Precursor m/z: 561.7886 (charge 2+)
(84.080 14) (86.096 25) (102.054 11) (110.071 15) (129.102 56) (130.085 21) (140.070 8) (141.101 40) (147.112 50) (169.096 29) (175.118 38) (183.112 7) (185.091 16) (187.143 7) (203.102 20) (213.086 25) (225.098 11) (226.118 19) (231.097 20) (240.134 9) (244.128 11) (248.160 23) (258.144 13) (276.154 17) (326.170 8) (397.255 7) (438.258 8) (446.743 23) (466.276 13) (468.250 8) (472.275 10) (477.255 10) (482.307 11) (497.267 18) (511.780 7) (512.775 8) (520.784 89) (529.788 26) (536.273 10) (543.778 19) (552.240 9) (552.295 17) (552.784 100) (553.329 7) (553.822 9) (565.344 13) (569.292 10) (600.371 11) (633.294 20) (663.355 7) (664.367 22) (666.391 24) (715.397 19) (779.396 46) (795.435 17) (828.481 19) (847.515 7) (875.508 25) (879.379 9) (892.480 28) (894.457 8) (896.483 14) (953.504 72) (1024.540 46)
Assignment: ETIDKM[+15.9949]IEK (firm)
Modifications: oxidation on M6
Chemical formula: C47H83N11O18S
Theoretical neutral mass: 1121.5638 Da
Precursor error: -1.0 ppm
Intensity explained: 46%
Cleavages seen: 7 of 8
Interpreted peaks: 147.11 is y1, 276.15 is y2, 536.27 is y4, 664.37 is y5, 779.40 is y6, 892.48 is y7, 446.74 is y7 2+, 497.27 is y8 2+, 231.10 is b2, 129.10 is y1-H2O, 130.09 is y1-NH3, 258.14 is y2-H2O, 472.28 is y4-CH4SO, 600.37 is y5-CH4SO, 715.40 is y6-CH4SO, 828.48 is y7-CH4SO, 213.09 is b2-H2O, 326.17 is b3-H2O, 569.29 is b5-H2O, 102.05 is a1, 203.10 is a2, 529.79 is parent-CH4SO 2+, 552.78 is parent-H2O 2+, 84.08 is imm K-NH3, 86.10 is imm L/I

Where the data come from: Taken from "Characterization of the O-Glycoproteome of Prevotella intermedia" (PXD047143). Species sampled: Prevotella intermedia ATCC 25611 = DSM 20706. Sample details: strain: ATCC 25611. Cleaved with trypsin. Tandem mass spectra were obtained on Orbitrap Fusion Lumos.